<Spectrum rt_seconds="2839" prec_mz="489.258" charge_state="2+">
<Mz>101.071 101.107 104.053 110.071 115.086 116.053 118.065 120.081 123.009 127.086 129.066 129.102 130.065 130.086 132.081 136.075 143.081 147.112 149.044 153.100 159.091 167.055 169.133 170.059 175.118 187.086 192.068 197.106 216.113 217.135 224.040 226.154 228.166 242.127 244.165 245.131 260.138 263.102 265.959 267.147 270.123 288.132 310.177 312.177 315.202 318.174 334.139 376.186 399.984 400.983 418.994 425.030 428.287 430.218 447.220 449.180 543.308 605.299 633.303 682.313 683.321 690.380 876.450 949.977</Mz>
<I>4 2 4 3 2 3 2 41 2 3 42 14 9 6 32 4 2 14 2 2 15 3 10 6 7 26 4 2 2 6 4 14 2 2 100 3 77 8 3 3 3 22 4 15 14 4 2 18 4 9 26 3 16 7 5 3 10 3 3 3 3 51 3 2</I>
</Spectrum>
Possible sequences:
1) TWFDLAPK (99%)
Modifications: none
Calculated monoisotopic mass: 976.5018 Da
Share of listed intensity explained: 61%
Backbone bonds with an ion: 7 of 7
Observed mass: 976.501 Da
Identified fragments: imm. K (101.11) | imm. F (120.08) | y1-H2O+ (129.10) | y1-NH3+ (130.09) | y1+ (147.11) | imm. W (159.09) | y2-H2O+ (226.15) | y2+ (244.17) | a2+ (260.14) | internal FD (263.10) | b2-H2O+ (270.12) | b2+ (288.13) | y3+ (315.20) | internal FDL (376.19) | y4+ (428.29) | y7-NH3++ (430.22) | internal FDLA (447.22) | internal WFD (449.18) | y5+ (543.31) | y6+ (690.38) | y7+ (876.45)

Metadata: The digestion used trypsin. MS/MS acquired on Q Exactive HF.